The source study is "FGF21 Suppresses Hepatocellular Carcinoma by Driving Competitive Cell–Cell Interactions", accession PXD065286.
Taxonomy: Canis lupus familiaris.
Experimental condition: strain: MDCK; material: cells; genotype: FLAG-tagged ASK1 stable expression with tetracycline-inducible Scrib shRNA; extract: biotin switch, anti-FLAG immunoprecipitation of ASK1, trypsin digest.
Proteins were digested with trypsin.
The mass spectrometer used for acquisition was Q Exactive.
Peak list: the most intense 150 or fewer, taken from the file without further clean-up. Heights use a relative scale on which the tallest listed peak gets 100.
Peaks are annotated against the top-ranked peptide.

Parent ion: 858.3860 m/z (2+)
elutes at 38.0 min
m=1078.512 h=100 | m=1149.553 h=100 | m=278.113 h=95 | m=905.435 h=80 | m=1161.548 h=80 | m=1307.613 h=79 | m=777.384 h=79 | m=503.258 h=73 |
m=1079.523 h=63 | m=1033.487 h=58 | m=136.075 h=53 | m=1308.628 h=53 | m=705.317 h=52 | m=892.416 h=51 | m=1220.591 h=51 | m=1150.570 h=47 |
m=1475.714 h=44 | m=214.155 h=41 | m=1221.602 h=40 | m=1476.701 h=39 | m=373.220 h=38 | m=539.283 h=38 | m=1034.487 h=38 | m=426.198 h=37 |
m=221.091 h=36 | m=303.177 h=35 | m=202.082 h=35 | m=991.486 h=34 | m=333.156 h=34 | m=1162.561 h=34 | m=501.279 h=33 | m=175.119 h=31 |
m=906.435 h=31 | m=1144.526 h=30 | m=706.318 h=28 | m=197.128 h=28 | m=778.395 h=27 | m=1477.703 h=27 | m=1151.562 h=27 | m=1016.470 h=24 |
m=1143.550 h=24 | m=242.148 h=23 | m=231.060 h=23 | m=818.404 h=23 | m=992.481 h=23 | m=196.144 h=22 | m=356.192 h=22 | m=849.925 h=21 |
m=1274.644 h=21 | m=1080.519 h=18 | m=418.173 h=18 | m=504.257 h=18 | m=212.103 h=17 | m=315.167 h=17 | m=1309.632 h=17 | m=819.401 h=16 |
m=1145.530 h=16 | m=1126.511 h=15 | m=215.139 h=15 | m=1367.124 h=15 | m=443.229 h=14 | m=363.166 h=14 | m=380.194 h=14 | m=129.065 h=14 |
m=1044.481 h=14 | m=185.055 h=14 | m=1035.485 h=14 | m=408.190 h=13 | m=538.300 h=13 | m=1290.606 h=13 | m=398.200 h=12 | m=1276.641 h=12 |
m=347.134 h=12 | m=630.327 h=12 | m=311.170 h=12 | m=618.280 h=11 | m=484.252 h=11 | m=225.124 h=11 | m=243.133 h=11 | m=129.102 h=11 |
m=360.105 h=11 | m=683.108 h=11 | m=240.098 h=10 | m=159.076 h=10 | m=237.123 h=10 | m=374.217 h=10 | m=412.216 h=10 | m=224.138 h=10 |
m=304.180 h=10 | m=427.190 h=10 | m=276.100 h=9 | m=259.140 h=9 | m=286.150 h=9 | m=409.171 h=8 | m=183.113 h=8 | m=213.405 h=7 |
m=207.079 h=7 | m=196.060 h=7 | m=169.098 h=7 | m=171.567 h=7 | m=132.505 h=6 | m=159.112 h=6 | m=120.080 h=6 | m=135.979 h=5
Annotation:
- y1 +R, 175.119
- y3 +PT, 373.220
- y4 +Q, 501.279
- y5 +E, 630.327
- y6 +F, 777.384
- y7 +D, 892.416
- y8 +V, 991.486
- y9 +S, 1078.512
- y10 +A, 1149.553
- y11 +A, 1220.591
- y12 +S, 1307.613
- b2 +YG, 221.091
- b3 +G, 278.113
- y2-NH3, 259.140
- y3-NH3, 356.192
- y4-NH3, 484.252
- y12-NH3, 1290.606
- int. GMS, 276.100
- imm F, 120.080
- imm Y, 136.075
- y8 13C, 992.481
- y9 13C, 1079.523
- y9 13C2, 1080.519
- y11 13C, 1221.602
Peptide call: YGGMSAASVDFEQPTR (99%)
Share of listed intensity explained: 36%
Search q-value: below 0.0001
Stretches of unproven order: Y1-G2, P14-T15
Probable co-eluting peptide: QISNLQQSISDAEQR (2+), giving b2 242.148, y2 303.177, y4 503.258, y5 618.280, y6 705.317, y7 818.404, y8 905.435, y9 1033.487, y10 1161.548, y13 1475.714